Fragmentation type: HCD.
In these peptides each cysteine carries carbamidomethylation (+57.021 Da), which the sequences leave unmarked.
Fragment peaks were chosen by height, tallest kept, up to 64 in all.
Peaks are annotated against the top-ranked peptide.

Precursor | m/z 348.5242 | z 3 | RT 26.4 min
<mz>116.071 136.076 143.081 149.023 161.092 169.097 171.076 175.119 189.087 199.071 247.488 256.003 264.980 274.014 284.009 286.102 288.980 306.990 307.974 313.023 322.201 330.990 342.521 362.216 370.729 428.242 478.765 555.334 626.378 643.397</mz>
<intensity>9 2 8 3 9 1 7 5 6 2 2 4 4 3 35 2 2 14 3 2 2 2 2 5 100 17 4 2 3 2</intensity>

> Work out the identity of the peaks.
[(175.119, "y1"), (643.397, "y5"), (322.201, "y5²⁺"), (370.729, "y6²⁺"), (247.488, "y6³⁺"), (428.242, "y7²⁺"), (478.765, "y8²⁺"), (189.087, "b2"), (555.334, "y4-NH3"), (626.378, "y5-NH3"), (362.216, "y6-NH3²⁺"), (171.076, "b2-H2O"), (286.102, "b3-H2O"), (161.092, "a2"), (342.521, "precursor-H2O³⁺"), (169.097, "int PA")]

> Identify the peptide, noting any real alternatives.
STDPAQIRR [very high]